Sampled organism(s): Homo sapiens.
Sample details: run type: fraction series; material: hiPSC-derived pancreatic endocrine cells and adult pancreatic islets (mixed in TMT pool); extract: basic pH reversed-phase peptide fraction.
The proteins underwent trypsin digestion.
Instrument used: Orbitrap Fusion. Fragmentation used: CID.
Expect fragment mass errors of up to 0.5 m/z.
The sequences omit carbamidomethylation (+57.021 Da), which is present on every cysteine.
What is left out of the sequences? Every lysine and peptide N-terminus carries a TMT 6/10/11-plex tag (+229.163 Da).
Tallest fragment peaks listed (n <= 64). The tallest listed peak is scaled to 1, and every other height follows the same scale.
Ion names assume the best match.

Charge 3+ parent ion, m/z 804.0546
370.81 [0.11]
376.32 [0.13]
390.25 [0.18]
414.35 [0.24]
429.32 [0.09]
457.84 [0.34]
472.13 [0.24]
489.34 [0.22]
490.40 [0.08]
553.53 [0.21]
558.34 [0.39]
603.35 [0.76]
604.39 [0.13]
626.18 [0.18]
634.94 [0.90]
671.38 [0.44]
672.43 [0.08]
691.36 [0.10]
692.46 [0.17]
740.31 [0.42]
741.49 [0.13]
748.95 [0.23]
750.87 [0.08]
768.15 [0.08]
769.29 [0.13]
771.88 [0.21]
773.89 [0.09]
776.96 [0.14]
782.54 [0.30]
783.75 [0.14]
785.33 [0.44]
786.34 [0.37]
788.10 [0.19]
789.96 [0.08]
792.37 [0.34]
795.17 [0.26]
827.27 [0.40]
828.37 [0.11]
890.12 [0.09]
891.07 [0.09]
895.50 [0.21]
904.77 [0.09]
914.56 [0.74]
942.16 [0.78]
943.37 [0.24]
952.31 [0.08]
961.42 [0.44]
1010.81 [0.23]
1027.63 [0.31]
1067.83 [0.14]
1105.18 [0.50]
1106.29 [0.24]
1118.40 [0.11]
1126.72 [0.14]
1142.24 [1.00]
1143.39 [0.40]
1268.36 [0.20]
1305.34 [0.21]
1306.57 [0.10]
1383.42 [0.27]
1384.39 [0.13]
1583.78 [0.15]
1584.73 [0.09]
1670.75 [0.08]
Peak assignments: 634.94 = y(10)(2+), 942.16 = y(8), 603.35 = y(5), 914.56 = b(6), 1105.18 = y(9), 671.38 = b(4), 961.42 = b(14)(2+), 785.33 = b(5), 740.31 = y(6), 827.27 = y(7), 558.34 = b(3), 457.84 = b(6)(2+), 792.37 = b(11)(2+), 1027.63 = b(7), 1383.42 = y(11), 472.13 = y(4)-17 or y(8)(2+), 1106.29 = y(9) 13C, 414.35 = y(7)(2+), 1010.81 = b(15)(2+), 748.95 = y(12)(2+), 489.34 = y(4), 895.50 = b(13)-18(2+), 553.53 = y(9)(2+), 1268.36 = y(10), 390.25 = y(3), 692.46 = y(11)(2+), 1583.78 = b(11), 1067.83 = b(16)(2+), 604.39 = y(5) 13C, 1384.39 = y(11) 13C, 741.49 = y(6) 13C, 1118.40 = b(17)(2+), 828.37 = y(7) 13C, 370.81 = y(6)(2+), 1584.73 = b(11) 13C, 429.32 = b(2), 904.77 = b(13)(2+), 952.31 = b(14)-18(2+), 490.40 = y(4) 13C, 1670.75 = b(12), 672.43 = b(4) 13C
Leading candidate: AQELNELDYYDSHNVNTR, 99%
Monoisotopic mass: 2409.1400 Da | Precursor mass error: +0.8 ppm | Bonds covered: 16 of 17 | Peptide ends: one end was not made by the enzyme | Order not fixed by the main ion series: A1-Q2